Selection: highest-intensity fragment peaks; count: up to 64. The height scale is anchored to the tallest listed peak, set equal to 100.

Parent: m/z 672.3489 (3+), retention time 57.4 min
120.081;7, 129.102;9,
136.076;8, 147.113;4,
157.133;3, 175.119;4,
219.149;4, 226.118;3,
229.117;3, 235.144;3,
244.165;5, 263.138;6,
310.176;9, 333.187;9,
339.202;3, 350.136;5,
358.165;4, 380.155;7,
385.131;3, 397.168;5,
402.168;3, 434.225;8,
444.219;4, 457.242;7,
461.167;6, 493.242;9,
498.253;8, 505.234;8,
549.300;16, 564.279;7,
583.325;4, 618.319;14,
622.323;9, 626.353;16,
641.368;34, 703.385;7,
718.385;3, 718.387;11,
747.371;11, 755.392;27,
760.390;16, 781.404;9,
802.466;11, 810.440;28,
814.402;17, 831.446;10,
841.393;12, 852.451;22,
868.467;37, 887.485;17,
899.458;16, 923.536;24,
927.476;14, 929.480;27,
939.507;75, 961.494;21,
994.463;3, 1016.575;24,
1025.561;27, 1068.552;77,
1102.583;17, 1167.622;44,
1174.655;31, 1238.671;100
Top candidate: LSQGEYVAVEALESTYKK
Confidence in the match: 90%
Runners-up: none close
Modified residues: none
Elemental formula: C90H143N21O31
Theoretical neutral mass: 2014.0259 Da
Share of listed intensity explained: 46%
Backbone bonds with an ion: 8 of 17
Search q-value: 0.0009
Species: Chlamydomonas reinhardtii
Fragment matches:
147.113: y1 +K
626.353: y5
755.392: y6 +E
868.467: y7 +L
939.507: y8 +A
1068.552: y9 +E
1167.622: y10 +V
1238.671: y11 +A
129.102: y1-H2O
899.458: y16-NH3++
929.480: b9-H2O
229.117: int(VE)
235.144: int(YV-CO)
263.138: int(YV)
350.136: int(GEY)
136.076: immonium Y

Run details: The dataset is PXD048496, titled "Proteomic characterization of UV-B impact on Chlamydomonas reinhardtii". Sampled organism(s): Chlamydomonas reinhardtii. The study examines how UV-B exposure changes the proteome of the green alga Chlamydomonas reinhardtii, with attention to photoprotection and light-harvesting complex proteins. Cells were exposed to UV-B or kept under a UV-B-blocking filter, both under dim white light, for 16 h, in three biological replicates each. The sample: material: cells, membrane-enriched pellet; treatment: control (UV-B blocked); time: 16 h; medium: High Salt Medium. Proteolysis was carried out with trypsin. Tandem mass spectra were obtained on Q Exactive HF.